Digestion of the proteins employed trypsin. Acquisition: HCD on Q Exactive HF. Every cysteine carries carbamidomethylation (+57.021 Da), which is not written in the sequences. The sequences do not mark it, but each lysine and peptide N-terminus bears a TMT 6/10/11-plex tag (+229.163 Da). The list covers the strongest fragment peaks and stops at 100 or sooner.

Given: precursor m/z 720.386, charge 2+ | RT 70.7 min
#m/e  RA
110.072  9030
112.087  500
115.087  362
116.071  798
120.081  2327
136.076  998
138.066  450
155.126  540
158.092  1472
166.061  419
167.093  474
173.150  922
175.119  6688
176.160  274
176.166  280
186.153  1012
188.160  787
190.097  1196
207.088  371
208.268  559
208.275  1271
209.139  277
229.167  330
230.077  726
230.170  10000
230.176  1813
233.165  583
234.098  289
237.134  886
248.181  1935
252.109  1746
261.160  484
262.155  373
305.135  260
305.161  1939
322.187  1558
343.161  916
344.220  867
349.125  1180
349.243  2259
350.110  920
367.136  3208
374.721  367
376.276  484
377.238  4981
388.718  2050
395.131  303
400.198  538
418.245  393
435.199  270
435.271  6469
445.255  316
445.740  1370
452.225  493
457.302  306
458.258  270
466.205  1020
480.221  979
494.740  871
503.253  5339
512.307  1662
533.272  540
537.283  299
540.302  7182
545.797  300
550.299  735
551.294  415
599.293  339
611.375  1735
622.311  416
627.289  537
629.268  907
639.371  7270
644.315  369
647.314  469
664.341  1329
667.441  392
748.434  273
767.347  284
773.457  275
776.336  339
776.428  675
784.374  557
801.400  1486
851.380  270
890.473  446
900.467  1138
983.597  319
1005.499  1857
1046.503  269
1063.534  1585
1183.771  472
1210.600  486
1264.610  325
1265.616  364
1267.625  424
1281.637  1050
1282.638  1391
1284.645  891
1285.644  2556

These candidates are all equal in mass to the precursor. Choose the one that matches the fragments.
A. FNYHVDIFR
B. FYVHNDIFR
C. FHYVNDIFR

FYVHNDIFR, listed as B. Matched b and y fragment ions: 10 for A, 17 for B and 13 for C.

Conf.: firm, 99%
Peak identities:
m/z 175.119: y1
m/z 322.187: y2
m/z 435.271: y3
m/z 550.299: y4
m/z 664.341: y5
m/z 801.400: y6
m/z 900.467: y7
m/z 1063.534: y8
m/z 377.238: b1
m/z 540.302: b2
m/z 639.371: b3
m/z 776.428: b4
m/z 388.718: b4²⁺
m/z 890.473: b5
m/z 445.740: b5²⁺
m/z 1005.499: b6
m/z 503.253: b6²⁺
m/z 158.092: y1-NH3
m/z 305.161: y2-NH3
m/z 418.245: y3-NH3
m/z 533.272: y4-NH3
m/z 647.314: y5-NH3
m/z 784.374: y6-NH3
m/z 1046.503: y8-NH3
m/z 494.740: b6-NH3²⁺
m/z 349.243: a1
m/z 512.307: a2
m/z 611.375: a3
m/z 748.434: a4
m/z 209.139: internal VH-CO
m/z 230.077: internal ND
m/z 233.165: internal IF-CO
m/z 237.134: internal VH
m/z 252.109: internal HN
m/z 261.160: internal IF
m/z 343.161: internal NDI
m/z 367.136: internal HND
m/z 400.198: internal YVH
m/z 466.205: internal VHND
m/z 480.221: internal HNDI
m/z 110.072: immonium H
m/z 112.087: immonium R-NH3
m/z 120.081: immonium F
m/z 136.076: immonium Y
m/z 230.170: tag ion